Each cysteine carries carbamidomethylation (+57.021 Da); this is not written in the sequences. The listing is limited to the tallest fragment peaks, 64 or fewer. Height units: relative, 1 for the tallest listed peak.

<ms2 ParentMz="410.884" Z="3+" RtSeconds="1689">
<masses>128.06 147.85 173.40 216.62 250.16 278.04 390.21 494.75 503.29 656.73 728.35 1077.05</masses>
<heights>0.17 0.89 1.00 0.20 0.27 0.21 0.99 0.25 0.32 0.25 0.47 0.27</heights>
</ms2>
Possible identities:
1. WHYIGAIQSR (prob. 0.60)
Assignments:
390.21,y3
503.29,y4
728.35,b6

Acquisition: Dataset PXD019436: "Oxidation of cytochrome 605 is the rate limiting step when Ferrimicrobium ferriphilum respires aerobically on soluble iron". The sample was obtained from Ferrimicrobium acidiphilum DSM 19497. Sample details: run type: fraction series; strain: DSM 19497; material: cells; fraction: basic reverse phase fraction 04. Cleavage enzyme: trypsin. Tandem mass spectra were obtained on Orbitrap Fusion by means of HCD fragmentation.